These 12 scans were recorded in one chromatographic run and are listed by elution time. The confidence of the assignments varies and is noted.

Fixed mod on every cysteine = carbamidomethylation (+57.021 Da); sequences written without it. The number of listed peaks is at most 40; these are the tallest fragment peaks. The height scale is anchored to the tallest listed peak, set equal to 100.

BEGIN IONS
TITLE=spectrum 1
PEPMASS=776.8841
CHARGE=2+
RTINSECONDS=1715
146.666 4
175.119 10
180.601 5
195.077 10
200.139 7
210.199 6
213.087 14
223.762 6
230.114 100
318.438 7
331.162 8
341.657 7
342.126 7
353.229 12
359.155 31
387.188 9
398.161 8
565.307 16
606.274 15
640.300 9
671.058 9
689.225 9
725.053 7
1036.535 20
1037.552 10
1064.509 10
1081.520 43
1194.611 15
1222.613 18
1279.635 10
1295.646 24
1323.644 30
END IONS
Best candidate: TQELPVRPN(+0.98)GETPN
Probability: 0.85
Close rivals: -
Formula: C65H105N19O25 | Calculated mass: 1551.7529 Da | Species: Madurella mycetomatis
Interpreted peaks: [(230.11, "b2"), (1081.52, "y10"), (359.16, "b3"), (1323.64, "b12"), (1036.54, "b9"), (1222.61, "b11"), (565.31, "internal PVRPN(+0.98)"), (1194.61, "y11"), (213.09, "b2-NH3"), (353.23, "internal PVR"), (1064.51, "y10-NH3"), (331.16, "y3"), (342.13, "b3-NH3")]

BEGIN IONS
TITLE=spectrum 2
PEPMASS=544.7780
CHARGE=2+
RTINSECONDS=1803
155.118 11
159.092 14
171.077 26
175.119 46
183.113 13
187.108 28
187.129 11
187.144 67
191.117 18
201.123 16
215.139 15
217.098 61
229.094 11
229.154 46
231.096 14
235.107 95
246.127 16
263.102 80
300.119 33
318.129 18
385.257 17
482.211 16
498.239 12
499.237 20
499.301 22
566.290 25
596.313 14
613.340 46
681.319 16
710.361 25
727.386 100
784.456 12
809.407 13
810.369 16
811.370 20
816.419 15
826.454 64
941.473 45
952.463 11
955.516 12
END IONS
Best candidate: FDVNNNRPL
Probability: 0.99
Close rivals: -
Formula: C47H73N15O15 | Calculated mass: 1087.5411 Da | Species: Madurella mycetomatis
Interpreted peaks: [(727.39, "y6"), (235.11, "a2"), (263.10, "b2"), (826.45, "y7"), (229.15, "y2"), (613.34, "y5"), (941.47, "y8"), (710.36, "y6-NH3"), (499.30, "y4"), (499.24, "internal NNNR"), (385.26, "y3"), (596.31, "y5-NH3"), (229.09, "internal NN")]

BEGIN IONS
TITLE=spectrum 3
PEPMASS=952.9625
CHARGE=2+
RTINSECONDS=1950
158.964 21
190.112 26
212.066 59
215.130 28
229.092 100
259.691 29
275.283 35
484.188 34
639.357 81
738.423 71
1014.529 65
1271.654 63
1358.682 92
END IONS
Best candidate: NNTSESGSIFEVGGGHIAK picked at isotope +1
Probability: 0.90
Close rivals: -
Formula: C80H126N24O30 | Calculated mass: 1902.9072 Da | Species: Madurella mycetomatis
Interpreted peaks: [(229.09, "b2"), (1358.68, "y14"), (639.36, "y7"), (738.42, "y8"), (1014.53, "y10"), (1271.65, "y13"), (212.07, "b2-NH3")]

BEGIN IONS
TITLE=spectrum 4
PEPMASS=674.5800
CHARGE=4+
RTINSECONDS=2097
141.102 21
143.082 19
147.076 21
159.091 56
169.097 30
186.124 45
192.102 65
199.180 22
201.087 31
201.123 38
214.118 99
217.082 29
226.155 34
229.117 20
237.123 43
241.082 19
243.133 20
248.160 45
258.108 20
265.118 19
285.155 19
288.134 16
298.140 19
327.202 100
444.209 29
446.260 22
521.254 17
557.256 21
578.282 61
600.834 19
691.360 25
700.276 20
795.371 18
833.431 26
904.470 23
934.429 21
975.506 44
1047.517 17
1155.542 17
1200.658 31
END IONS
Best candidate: YTWTKDPSEAAEDPKAAAALGTGDTK picked at isotope +1
Probability: 0.90
Close rivals: -
Formula: C117H180N30O43 | Calculated mass: 2693.2821 Da | Species: Madurella mycetomatis
Interpreted peaks: [(327.20, "internal AAAL"), (214.12, "internal AAA"), (578.28, "y6"), (159.09, "W immonium"), (248.16, "y2"), (975.51, "y11"), (237.12, "a2"), (1200.66, "y13"), (833.43, "y9"), (691.36, "y7"), (904.47, "y10"), (285.16, "internal AAAA"), (265.12, "b2"), (600.83, "y13++"), (795.37, "b6"), (521.25, "y5")]

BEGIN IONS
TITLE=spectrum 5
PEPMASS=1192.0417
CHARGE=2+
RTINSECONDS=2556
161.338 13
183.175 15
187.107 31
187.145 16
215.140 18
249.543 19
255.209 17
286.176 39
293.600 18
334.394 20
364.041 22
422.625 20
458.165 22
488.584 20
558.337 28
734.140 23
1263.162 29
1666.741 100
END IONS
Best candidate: TIAMGDQPGTDDTTEYEGQVVR
Probability: 0.60
Close rivals: -
Interpreted peaks: [(1666.74, "y15"), (286.18, "b3"), (558.34, "y5"), (215.14, "b2"), (187.15, "a2")]

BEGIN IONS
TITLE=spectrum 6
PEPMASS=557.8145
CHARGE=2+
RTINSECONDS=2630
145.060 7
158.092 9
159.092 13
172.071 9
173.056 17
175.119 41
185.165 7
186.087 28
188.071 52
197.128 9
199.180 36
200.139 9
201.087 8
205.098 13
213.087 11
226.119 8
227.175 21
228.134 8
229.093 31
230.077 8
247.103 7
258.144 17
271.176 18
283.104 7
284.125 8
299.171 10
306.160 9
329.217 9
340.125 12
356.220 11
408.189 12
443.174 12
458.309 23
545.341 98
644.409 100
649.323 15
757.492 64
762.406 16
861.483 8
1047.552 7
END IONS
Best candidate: GDGQLVSGILR
Probability: 0.99
Close rivals: -
Formula: C47H83N15O16 | Calculated mass: 1113.6142 Da | Species: Madurella mycetomatis
Interpreted peaks: [(644.41, "y6"), (545.34, "y5"), (757.49, "y7"), (175.12, "y1"), (199.18, "internal IL-CO"), (186.09, "internal GQ"), (458.31, "y4"), (227.18, "internal IL"), (271.18, "y2-NH3"), (173.06, "b2"), (258.14, "internal SGI"), (340.13, "b4-H2O"), (299.17, "internal GQL"), (158.09, "y1-NH3"), (230.08, "b3"), (145.06, "a2")]

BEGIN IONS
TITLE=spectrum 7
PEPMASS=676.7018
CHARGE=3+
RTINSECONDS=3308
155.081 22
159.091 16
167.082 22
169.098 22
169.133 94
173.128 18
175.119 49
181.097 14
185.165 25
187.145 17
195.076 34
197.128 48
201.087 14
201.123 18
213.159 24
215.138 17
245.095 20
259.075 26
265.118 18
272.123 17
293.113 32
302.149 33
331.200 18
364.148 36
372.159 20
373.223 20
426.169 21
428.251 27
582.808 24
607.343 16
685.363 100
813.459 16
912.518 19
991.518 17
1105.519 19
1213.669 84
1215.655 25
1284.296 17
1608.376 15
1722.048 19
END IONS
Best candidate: AAPVYEALPGFVKPEGNLR
Probability: 0.90
Close rivals: -
Formula: C94H146N24O26 | Calculated mass: 2027.0840 Da | Species: Madurella mycetomatis
Interpreted peaks: [(685.36, "y6"), (1213.67, "y11"), (175.12, "y1"), (364.15, "internal YEA"), (302.15, "internal PGF"), (1215.66, "b12"), (912.52, "y8"), (607.34, "y11++"), (813.46, "y7")]

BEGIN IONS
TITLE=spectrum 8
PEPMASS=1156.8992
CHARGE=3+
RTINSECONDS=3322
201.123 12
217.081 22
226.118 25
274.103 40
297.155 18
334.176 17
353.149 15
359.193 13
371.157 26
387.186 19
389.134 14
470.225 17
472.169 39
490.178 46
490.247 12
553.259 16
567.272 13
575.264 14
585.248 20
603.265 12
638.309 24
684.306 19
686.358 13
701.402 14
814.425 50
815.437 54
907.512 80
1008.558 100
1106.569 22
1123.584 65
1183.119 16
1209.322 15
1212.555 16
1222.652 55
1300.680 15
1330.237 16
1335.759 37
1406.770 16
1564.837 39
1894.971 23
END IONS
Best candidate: TDTGDIVESDAPGSEVTTQGTALVDTPSGQHLIR picked at isotope +1
Probability: 0.90
Close rivals: -
Formula: C144H235N41O58 | Calculated mass: 3466.6700 Da | Species: Madurella mycetomatis
Interpreted peaks: [(1008.56, "y9"), (907.51, "y8"), (1123.58, "y10"), (1222.65, "y11"), (490.18, "b5"), (274.10, "internal DTG"), (472.17, "b5-H2O"), (1564.84, "y15"), (371.16, "internal SDAP"), (226.12, "internal APG"), (1894.97, "y18"), (217.08, "b2"), (1106.57, "y10-NH3"), (585.25, "b6-H2O"), (387.19, "internal TGDI"), (470.23, "internal PGSEV"), (1406.77, "y13"), (575.26, "a6"), (603.27, "b6"), (201.12, "internal VT")]

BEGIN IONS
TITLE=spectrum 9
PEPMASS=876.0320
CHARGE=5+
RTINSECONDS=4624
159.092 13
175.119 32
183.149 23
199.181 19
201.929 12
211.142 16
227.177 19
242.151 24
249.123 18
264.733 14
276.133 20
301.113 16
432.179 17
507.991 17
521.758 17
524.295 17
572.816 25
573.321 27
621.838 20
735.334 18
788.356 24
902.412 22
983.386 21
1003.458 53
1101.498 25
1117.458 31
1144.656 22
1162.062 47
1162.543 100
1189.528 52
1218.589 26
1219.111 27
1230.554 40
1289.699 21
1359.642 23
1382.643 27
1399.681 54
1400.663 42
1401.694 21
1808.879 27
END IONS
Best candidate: KVDKESLEEAIVAANHDDSVDGILVYYPIWTNNQQQDR picked at isotope +3
Probability: 0.75
Close rivals: KVDKESLEEAIVAAN(+0.98)HDDSVDGILVYYPIWTNNQQQDR picked at isotope +2, probability 0.15
Species: Madurella mycetomatis
Interpreted peaks for the leading candidate: [(1399.68, "y11"), (1003.46, "y8"), (1189.53, "y9"), (1162.06, "b22++"), (175.12, "y1"), (1382.64, "y36+++"), (1218.59, "b23++"), (788.36, "y6"), (242.15, "internal VAA"), (902.41, "y7"), (621.84, "b11++"), (211.14, "b2-NH3"), (159.09, "W immonium")]

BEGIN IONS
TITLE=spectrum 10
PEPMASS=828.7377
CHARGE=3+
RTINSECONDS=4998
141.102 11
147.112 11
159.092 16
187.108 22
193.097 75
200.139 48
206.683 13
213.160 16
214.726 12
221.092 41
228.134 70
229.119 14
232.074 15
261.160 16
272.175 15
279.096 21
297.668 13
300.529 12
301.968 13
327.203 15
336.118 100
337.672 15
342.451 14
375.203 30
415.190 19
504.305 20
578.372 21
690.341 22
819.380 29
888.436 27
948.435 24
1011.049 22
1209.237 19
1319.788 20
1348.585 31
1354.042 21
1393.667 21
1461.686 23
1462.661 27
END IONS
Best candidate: GYDVFLNIVLDDAVEEKDNGEK picked at isotope +2
Probability: 0.85
Close rivals: -
Formula: C109H168N26O40 | Calculated mass: 2481.1911 Da | Species: Madurella mycetomatis
Interpreted peaks: [(336.12, "b3"), (193.10, "a2"), (221.09, "b2"), (1348.59, "y12"), (375.20, "internal FLN"), (819.38, "y7"), (948.44, "y8"), (1461.69, "y13"), (690.34, "y6"), (327.20, "internal NIV"), (147.11, "y1")]

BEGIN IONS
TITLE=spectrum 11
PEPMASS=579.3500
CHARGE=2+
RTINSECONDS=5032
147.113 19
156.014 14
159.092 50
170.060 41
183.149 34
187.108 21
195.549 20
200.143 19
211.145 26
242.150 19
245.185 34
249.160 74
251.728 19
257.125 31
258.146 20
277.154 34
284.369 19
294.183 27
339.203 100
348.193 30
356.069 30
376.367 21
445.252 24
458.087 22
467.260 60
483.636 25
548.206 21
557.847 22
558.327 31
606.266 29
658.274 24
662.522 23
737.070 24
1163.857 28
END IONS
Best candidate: YIAPLQQVIL
Probability: 0.99
Close rivals: -
Formula: C56H92N12O14 | Calculated mass: 1156.6856 Da | Species: Madurella mycetomatis
Interpreted peaks: [(339.20, "internal PLQ"), (249.16, "a2"), (467.26, "internal PLQQ"), (277.15, "b2"), (245.19, "y2"), (558.33, "b5"), (348.19, "b3")]

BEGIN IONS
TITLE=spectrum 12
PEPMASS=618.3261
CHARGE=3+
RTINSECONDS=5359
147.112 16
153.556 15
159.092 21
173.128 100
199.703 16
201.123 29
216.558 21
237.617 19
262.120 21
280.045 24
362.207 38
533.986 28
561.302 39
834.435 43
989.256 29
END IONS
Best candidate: SIADSFISVVSSVAQSQK
Probability: 0.90
Close rivals: -
Formula: C80H133N21O29 | Calculated mass: 1851.9578 Da | Species: Madurella mycetomatis
Interpreted peaks: [(173.13, "a2"), (834.44, "y8"), (561.30, "y5"), (362.21, "y3"), (201.12, "b2"), (147.11, "y1")]

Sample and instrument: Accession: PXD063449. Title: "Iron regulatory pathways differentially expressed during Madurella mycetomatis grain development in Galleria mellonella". The sample was obtained from Madurella mycetomatis. Digestion enzyme: trypsin. Acquisition details: instrument Q Exactive, fragmentation HCD.